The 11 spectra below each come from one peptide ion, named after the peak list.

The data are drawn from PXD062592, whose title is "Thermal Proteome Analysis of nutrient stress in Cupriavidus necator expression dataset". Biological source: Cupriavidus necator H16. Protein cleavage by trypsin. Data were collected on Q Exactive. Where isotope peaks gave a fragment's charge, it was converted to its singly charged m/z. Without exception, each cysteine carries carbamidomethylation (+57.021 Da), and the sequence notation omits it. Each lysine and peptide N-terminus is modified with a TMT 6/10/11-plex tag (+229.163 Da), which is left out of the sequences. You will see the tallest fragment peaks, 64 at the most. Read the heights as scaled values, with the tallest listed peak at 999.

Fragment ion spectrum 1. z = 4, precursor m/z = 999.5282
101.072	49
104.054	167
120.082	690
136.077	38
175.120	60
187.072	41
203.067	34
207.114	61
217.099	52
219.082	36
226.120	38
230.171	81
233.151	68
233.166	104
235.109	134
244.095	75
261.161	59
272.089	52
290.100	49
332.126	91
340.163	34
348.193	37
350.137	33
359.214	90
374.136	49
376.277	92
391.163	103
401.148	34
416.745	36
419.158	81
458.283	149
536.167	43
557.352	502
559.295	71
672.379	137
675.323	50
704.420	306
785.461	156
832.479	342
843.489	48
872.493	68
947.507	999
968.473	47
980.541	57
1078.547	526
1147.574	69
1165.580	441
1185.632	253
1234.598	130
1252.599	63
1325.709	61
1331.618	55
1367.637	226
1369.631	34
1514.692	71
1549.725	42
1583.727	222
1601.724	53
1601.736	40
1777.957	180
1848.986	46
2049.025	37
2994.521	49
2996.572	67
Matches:
1. AEEILSQQGLIGEGESLYAPQNITLMHHLYAALR, high, 90%
Modifications: only the fixed ones
Precursor error: +0.3 ppm
Matched intensity: 18%
Annotated peaks:
| m/z | ion |
|---|---|
| 1185.63 | b9 |
| 1777.96 | y15 |
| 104.05 | imm M |
| 785.46 | b5 |
| 672.38 | b4 |
| 230.17 | intact tag |
| 559.30 | b3 |
| 872.49 | b6 |
| 1325.71 | y11 |
| 175.12 | y1 |
| 980.54 | y8 |
| 101.07 | imm Q |
| 843.49 | y7 |
| 1848.99 | y16 |
| 136.08 | imm Y |

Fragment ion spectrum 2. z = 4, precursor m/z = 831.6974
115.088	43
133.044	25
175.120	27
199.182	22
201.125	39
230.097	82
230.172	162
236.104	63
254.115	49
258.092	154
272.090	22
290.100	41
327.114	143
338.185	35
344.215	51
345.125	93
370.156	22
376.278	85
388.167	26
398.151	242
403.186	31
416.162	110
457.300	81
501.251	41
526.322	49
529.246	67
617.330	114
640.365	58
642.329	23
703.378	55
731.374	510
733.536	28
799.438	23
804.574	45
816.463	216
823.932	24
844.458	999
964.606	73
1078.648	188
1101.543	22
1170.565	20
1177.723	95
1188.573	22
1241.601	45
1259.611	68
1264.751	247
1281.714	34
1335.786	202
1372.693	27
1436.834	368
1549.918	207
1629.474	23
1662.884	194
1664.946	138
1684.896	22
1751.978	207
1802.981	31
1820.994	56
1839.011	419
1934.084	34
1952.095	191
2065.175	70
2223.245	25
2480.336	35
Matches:
1. NLCNIPCSALLSSDITASVNCAKK, very high, 99%
Modifications: only the fixed ones
Precursor error: -1.5 ppm
Matched intensity: 86%
Annotated peaks:
| m/z | ion |
|---|---|
| 844.46 | b5 |
| 731.37 | b4 |
| 1839.01 | y13 |
| 1436.83 | y9 |
| 1264.75 | y7 |
| 816.46 | a5 |
| 1549.92 | y10 |
| 1751.98 | y12 |
| 1335.79 | y8 |
| 1952.10 | y14 |
| 1078.65 | y5 |
| 230.17 | intact tag |
| 258.09 | int PC |
| 327.11 | int PCS-H2O |
| 1664.95 | y11 |
| 617.33 | b3 |
| 416.16 | int PCSA |
| 1177.72 | y6 |
| 345.13 | int PCS |
| 376.28 | y1 |
| 230.10 | int PC-CO |
| 457.30 | b2 |
| 964.61 | y4 |
| 2065.18 | y15 |
| 1259.61 | b9 |
| 529.25 | int PCSAL |
| 1820.99 | y13-H2O |
| 703.38 | a4 |
| 344.22 | b1 |
| 804.57 | y3 |
| 1241.60 | b9-H2O |
| 501.25 | int LCNI |
| 290.10 | int SSD |
| 201.13 | int LS |
| 2480.34 | y19 |
| 1934.08 | y14-H2O |
| 403.19 | int LSSD |
| 733.54 | y2 |
| 1372.69 | b10 |
| 388.17 | int LCN |
| 133.04 | imm C(cam) |
| 2223.25 | y17 |
| 642.33 | int PCSALL |
| 1188.57 | b8 |
| 272.09 | int SSD-H2O |
| 1101.54 | b7 |
| 1170.57 | b8-H2O |

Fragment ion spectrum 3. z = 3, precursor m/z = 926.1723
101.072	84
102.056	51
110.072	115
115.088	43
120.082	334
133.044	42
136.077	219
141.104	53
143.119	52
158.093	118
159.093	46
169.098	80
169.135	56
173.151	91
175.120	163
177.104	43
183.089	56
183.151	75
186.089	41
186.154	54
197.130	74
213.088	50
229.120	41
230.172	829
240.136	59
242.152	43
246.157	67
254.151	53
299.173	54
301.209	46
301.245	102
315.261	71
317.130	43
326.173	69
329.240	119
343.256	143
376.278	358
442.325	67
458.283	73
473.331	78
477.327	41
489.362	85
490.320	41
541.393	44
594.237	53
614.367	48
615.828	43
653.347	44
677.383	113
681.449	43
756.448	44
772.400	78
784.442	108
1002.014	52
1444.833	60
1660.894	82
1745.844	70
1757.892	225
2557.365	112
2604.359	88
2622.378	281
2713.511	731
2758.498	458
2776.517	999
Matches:
1. VEGQELLVMREEDIM[Oxidation]AVVNK, high, 90%
Modifications: oxidation on M15
Precursor error: +1.2 ppm
Matched intensity: 36%
Annotated peaks:
| m/z | ion |
|---|---|
| 2776.52 | precursor |
| 230.17 | intact tag |
| 376.28 | y1 |
| 1757.89 | b13 |
| 329.24 | b1 |
| 301.25 | a1 |
| 101.07 | imm Q |
| 772.40 | b5 |
| 458.28 | b2 |
| 102.06 | imm E |
| 490.32 | y2 |

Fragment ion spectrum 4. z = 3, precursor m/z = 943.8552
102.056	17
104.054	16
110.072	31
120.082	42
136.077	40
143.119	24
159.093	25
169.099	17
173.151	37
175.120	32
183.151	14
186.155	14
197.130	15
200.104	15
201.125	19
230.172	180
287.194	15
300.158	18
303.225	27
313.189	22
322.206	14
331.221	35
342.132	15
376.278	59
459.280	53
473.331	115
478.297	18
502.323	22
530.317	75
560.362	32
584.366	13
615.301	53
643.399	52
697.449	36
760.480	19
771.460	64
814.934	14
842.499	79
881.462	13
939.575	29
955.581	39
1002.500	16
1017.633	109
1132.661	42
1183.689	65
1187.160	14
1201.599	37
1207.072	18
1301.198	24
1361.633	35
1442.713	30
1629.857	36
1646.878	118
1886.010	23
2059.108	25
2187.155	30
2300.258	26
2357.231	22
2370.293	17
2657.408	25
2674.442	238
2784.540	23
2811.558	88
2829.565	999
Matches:
1. TQALQALIDQAWEDRTSLSPK, very high, 99%
Modifications: only the fixed ones
Precursor error: -0.0 ppm
Matched intensity: 68%
Annotated peaks:
| m/z | ion |
|---|---|
| 2829.57 | precursor |
| 230.17 | intact tag |
| 1646.88 | y12 |
| 473.33 | y2 |
| 1017.63 | y7 |
| 842.50 | b6 |
| 530.32 | b3 |
| 1183.69 | b9 |
| 771.46 | b5 |
| 376.28 | y1 |
| 459.28 | b2 |
| 643.40 | b4 |
| 1132.66 | y8 |
| 955.58 | b7 |
| 1629.86 | y12-NH3 |
| 331.22 | b1 |
| 560.36 | y3 |
| 2187.16 | y17 |
| 303.23 | a1 |
| 2300.26 | y18 |
| 159.09 | imm W |
| 2059.11 | y16 |
| 2357.23 | b19 |
| 502.32 | a3 |
| 313.19 | int QAL |
| 760.48 | y5 |
| 102.06 | imm E |
| 814.93 | y12-H2O 2+ |
| 881.46 | y13 2+ |

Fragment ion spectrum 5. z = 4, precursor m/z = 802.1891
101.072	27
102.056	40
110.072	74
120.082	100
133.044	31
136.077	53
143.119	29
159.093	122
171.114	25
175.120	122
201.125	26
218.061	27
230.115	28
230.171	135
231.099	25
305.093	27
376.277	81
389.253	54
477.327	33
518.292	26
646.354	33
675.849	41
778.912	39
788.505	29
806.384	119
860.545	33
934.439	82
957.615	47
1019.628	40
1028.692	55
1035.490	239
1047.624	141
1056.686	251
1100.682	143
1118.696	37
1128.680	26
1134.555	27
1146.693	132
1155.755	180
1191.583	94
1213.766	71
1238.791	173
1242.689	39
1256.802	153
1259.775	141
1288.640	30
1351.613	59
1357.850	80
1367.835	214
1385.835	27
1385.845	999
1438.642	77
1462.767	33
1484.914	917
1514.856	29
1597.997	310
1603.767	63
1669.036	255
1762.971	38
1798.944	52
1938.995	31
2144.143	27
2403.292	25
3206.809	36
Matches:
1. LKEAGVVTEVIAVSCGVTQCQETLR, very high, 99%
Modifications: only the fixed ones
Precursor error: +0.6 ppm
Matched intensity: 74%
Annotated peaks:
| m/z | ion |
|---|---|
| 1385.85 | b9 |
| 1484.91 | b10 |
| 1598.00 | b11 |
| 1669.04 | b12 |
| 1056.69 | b6 |
| 1035.49 | y8 |
| 1367.84 | b9-H2O |
| 1155.76 | b7 |
| 1238.79 | b8-H2O |
| 1256.80 | b8 |
| 230.17 | intact tag |
| 175.12 | y1 |
| 806.38 | y6 |
| 1191.58 | y10 |
| 934.44 | y7 |
| 1357.85 | a9 |
| 1438.64 | y12 |
| 1351.61 | y11 |
| 1028.69 | a6 |
| 389.25 | y3 |
| 957.62 | b5 |
| 102.06 | imm E |
| 646.35 | y5 |
| 133.04 | imm C(cam) |
| 143.12 | int AV-CO |
| 230.12 | int TQ |
| 305.09 | int SCG |
| 101.07 | imm Q |
| 218.06 | int CG |
| 1134.56 | y9 |
| 201.13 | int VT |
| 518.29 | y4 |
| 231.10 | int TE |
| 171.11 | int AV |

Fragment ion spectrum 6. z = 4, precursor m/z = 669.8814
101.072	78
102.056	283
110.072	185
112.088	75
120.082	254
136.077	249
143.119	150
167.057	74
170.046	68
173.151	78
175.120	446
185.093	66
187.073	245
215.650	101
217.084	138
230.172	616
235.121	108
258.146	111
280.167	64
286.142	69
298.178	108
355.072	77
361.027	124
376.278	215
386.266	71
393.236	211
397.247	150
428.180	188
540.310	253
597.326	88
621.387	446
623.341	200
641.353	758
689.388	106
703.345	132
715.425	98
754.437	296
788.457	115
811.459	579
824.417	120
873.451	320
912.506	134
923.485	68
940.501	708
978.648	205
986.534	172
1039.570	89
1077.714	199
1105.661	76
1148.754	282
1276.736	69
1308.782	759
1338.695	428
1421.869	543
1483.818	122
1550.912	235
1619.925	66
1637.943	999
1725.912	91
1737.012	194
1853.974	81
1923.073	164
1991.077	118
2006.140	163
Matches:
1. YFTIGEVSELCAVKPHVLR, very high, 99%
Modifications: only the fixed ones
Precursor error: +3.4 ppm
Matched intensity: 71%
Annotated peaks:
| m/z | ion |
|---|---|
| 1637.94 | y12 |
| 1308.78 | y9 |
| 641.35 | b3 |
| 940.50 | b6 |
| 230.17 | intact tag |
| 811.46 | b5 |
| 1421.87 | y10 |
| 175.12 | y1 |
| 621.39 | y5 |
| 754.44 | b4 |
| 102.06 | imm E |
| 1148.75 | y8 |
| 120.08 | imm F |
| 540.31 | b2 |
| 136.08 | imm Y |
| 187.07 | int GE |
| 1550.91 | y11 |
| 393.24 | b1 |
| 978.65 | y6 |
| 623.34 | b3-H2O |
| 1077.71 | y7 |
| 1737.01 | y13 |
| 110.07 | imm H |
| 1923.07 | y15 |
| 217.08 | int SE |
| 912.51 | a6 |
| 235.12 | int PH |
| 1039.57 | b7 |
| 112.09 | imm R-NH3 |
| 286.14 | int GEV |
| 1619.93 | y12-H2O |

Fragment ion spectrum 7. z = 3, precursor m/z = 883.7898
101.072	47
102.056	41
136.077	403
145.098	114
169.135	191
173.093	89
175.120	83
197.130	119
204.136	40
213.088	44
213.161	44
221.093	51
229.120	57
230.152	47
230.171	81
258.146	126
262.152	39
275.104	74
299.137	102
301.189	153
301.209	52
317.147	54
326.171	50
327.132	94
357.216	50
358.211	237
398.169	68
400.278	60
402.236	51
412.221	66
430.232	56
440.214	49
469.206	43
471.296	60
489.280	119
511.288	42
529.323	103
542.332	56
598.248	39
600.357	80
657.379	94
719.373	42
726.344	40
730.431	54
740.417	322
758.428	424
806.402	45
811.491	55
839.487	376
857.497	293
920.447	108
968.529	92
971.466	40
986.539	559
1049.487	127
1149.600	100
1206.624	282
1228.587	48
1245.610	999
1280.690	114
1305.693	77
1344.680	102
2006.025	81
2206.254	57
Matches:
1. AVEAGTVEYGVVPVENSTEGAVSR, very high, 99%
Modifications: only the fixed ones
Precursor error: -0.8 ppm
Matched intensity: 74%
Annotated peaks:
| m/z | ion |
|---|---|
| 1245.61 | y12 |
| 986.54 | b8 |
| 758.43 | b6 |
| 136.08 | imm Y |
| 839.49 | b7-H2O |
| 740.42 | b6-H2O |
| 857.50 | b7 |
| 1206.62 | b10 |
| 169.14 | int VP-CO |
| 1049.49 | y10 |
| 258.15 | int GTV |
| 197.13 | int VP |
| 489.28 | y5 |
| 920.45 | y9 |
| 529.32 | b3 |
| 1344.68 | y13 |
| 1149.60 | b9 |
| 657.38 | b5 |
| 968.53 | b8-H2O |
| 175.12 | y1 |
| 230.17 | intact tag |
| 600.36 | b4 |
| 1305.69 | b11 |
| 400.28 | b2 |
| 229.12 | int VE |
| 730.43 | a6 |
| 301.21 | b1 |
| 221.09 | int YG |
| 326.17 | int PVE |
| 440.21 | int PVEN |
| 1228.59 | y12-NH3 |
| 806.40 | y8 |
| 719.37 | y7 |
| 102.06 | imm E |
| 262.15 | y2 |

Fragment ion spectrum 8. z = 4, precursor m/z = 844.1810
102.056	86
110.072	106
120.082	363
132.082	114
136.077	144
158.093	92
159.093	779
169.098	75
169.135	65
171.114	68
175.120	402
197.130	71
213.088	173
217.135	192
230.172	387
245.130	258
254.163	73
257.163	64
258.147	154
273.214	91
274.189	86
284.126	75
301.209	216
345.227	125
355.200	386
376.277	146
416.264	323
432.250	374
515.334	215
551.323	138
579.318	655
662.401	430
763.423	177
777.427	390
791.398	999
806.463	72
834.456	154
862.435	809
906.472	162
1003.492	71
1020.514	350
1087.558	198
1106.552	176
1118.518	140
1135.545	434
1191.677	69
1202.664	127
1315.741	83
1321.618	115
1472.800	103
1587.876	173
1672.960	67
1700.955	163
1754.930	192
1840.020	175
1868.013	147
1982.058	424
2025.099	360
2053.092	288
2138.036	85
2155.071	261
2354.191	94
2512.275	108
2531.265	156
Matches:
1. AMFPDAPFIPRPGQINAWDNEDFVAAVR, very high, 99%
Modifications: only the fixed ones
Precursor error: +1.0 ppm
Matched intensity: 82%
Annotated peaks:
| m/z | ion |
|---|---|
| 791.40 | b5 |
| 862.44 | b6 |
| 159.09 | imm W |
| 579.32 | b3 |
| 1135.55 | y10 |
| 662.40 | y6 |
| 1982.06 | b16 |
| 175.12 | y1 |
| 777.43 | y7 |
| 230.17 | intact tag |
| 432.25 | b2 |
| 120.08 | imm F |
| 2025.10 | a17 |
| 1020.51 | y9 |
| 416.26 | y4 |
| 2053.09 | b17 |
| 2155.07 | y19 |
| 245.13 | int FP |
| 301.21 | b1 |
| 515.33 | y5 |
| 1754.93 | b14 |
| 217.14 | int FP-CO |
| 1106.55 | b8 |
| 1840.02 | a15 |
| 213.09 | int PD |
| 906.47 | y8 |
| 1868.01 | b15 |
| 1118.52 | y10-NH3 |
| 551.32 | a3 |
| 345.23 | y3 |
| 1321.62 | y11 |
| 2512.28 | y22 |
| 1472.80 | b11 |
| 2354.19 | b19 |
| 158.09 | y1-NH3 |
| 273.21 | a1 |
| 102.06 | imm E |
| 274.19 | y2 |
| 2138.04 | y19-NH3 |
| 169.10 | int AP |
| 284.13 | int PDA |
| 254.16 | int PR |
| 1003.49 | y9-NH3 |
| 171.11 | int VA |
| 257.16 | y2-NH3 |

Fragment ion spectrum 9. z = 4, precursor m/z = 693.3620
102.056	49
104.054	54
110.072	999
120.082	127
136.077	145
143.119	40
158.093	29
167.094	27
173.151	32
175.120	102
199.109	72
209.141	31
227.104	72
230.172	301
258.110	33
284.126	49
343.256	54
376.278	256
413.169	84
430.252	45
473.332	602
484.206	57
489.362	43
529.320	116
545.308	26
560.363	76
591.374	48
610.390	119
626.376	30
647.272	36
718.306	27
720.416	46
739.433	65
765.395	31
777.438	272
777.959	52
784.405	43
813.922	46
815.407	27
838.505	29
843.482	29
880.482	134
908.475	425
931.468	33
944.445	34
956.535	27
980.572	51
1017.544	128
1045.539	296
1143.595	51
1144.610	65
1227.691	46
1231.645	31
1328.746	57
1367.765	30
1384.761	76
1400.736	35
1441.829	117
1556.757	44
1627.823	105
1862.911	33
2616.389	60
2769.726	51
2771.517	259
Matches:
1. LFTEGMHVPEGEAYAAVEHPK, very high, 99%
Modifications: only the fixed ones
Precursor error: -0.5 ppm
Matched intensity: 75%
Annotated peaks:
| m/z | ion |
|---|---|
| 110.07 | imm H |
| 473.33 | y2 |
| 908.48 | b6 |
| 230.17 | intact tag |
| 1045.54 | b7 |
| 777.44 | b5 |
| 376.28 | y1 |
| 136.08 | imm Y |
| 880.48 | a6 |
| 1017.54 | a7 |
| 120.08 | imm F |
| 610.39 | y3 |
| 1627.82 | b13 |
| 413.17 | int PEGE |
| 199.11 | int PE-CO |
| 227.10 | int PE |
| 1144.61 | b8 |
| 739.43 | y4 |
| 484.21 | int PEGEA |
| 343.26 | b1 |
| 104.05 | imm M |
| 980.57 | y7 |
| 284.13 | int PEG |
| 102.06 | imm E |
| 591.37 | b3 |
| 720.42 | b4 |
| 813.92 | y13 2+ |
| 1556.76 | b12 |
| 647.27 | int PEGEAY |
| 1400.74 | y11 |
| 258.11 | int GEA |
| 931.47 | b15 2+ |
| 765.40 | y12 2+ |
| 838.51 | y5 |

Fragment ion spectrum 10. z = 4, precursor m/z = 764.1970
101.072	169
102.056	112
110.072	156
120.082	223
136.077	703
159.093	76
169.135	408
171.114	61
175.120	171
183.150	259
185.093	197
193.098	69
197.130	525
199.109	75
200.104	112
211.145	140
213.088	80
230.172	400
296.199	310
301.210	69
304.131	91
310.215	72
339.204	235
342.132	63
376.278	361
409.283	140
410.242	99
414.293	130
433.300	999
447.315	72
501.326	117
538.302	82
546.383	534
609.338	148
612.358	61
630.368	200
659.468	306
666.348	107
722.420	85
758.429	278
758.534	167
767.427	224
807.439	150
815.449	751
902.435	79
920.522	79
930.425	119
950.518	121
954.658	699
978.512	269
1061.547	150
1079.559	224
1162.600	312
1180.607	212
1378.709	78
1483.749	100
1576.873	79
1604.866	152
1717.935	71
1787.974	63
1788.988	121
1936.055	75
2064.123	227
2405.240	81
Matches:
1. ALSEQGYTTPTPIQAQAIPVVLIGK, very high, 99%
Modifications: only the fixed ones
Precursor error: +0.4 ppm
Matched intensity: 77%
Annotated peaks:
| m/z | ion |
|---|---|
| 433.30 | y2 |
| 815.45 | b6 |
| 136.08 | imm Y |
| 954.66 | y7 |
| 546.38 | y3 |
| 197.13 | int PV |
| 169.14 | int PV-CO |
| 230.17 | intact tag |
| 376.28 | y1 |
| 1162.60 | b9-H2O |
| 296.20 | int PVV |
| 659.47 | y4 |
| 758.43 | b5 |
| 978.51 | b7 |
| 183.15 | int PI-CO |
| 339.20 | int PIQ |
| 1079.56 | b8 |
| 1180.61 | b9 |
| 630.37 | b4 |
| 101.07 | imm Q |
| 758.53 | y5 |
| 1061.55 | b8-H2O |
| 609.34 | int PIQAQA |
| 211.15 | int PI |
| 409.28 | int IPVV |
| 414.29 | b2 |
| 950.52 | a7 |
| 501.33 | b3 |
| 200.10 | int QA |
| 102.06 | imm E |
| 410.24 | int PIQA |
| 538.30 | int PIQAQ |
| 1378.71 | b11 |
| 199.11 | int TP |
| 310.22 | int IPV |
| 301.21 | b1 |
| 171.11 | int IG |
| 612.36 | b4-H2O |

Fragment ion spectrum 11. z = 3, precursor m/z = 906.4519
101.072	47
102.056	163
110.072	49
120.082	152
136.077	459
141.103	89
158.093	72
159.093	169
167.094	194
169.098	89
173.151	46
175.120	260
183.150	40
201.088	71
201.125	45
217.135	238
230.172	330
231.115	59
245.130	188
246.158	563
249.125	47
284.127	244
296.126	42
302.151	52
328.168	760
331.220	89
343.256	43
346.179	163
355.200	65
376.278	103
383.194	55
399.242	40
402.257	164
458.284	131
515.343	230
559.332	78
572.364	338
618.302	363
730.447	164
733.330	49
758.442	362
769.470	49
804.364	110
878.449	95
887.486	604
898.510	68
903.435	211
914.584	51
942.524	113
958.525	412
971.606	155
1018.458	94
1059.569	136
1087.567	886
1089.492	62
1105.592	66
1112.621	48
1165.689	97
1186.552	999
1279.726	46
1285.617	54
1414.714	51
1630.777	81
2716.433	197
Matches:
1. TALGWEAEPFTVPADVADAWDAR, very high, 99%
Modifications: only the fixed ones
Precursor error: +0.1 ppm
Matched intensity: 79%
Annotated peaks:
| m/z | ion |
|---|---|
| 1186.55 | y11 |
| 1087.57 | b8 |
| 328.17 | int PFT-H2O |
| 887.49 | b6 |
| 246.16 | y2 |
| 958.53 | b7 |
| 618.30 | y5 |
| 758.44 | b5 |
| 572.36 | b4 |
| 230.17 | intact tag |
| 175.12 | y1 |
| 284.13 | int PAD |
| 217.14 | int PF-CO |
| 515.34 | b3 |
| 903.44 | y8 |
| 245.13 | int PF |
| 159.09 | imm W |
| 402.26 | b2 |
| 730.45 | a5 |
| 346.18 | int PFT |
| 102.06 | imm E |
| 120.08 | imm F |
| 1059.57 | a8 |
| 804.36 | y7 |
| 1018.46 | y9 |
| 331.22 | b1 |
| 169.10 | int PA |
| 141.10 | int PA-CO |
| 1630.78 | y15 |
| 158.09 | y1-NH3 |
| 201.09 | int EA |
| 1089.49 | y10 |
| 231.12 | int FT-H2O |
| 383.19 | int VPAD |
| 1285.62 | y12 |
| 1414.71 | b11-H2O |
| 733.33 | y6 |
| 249.13 | int FT |
| 201.13 | int TV |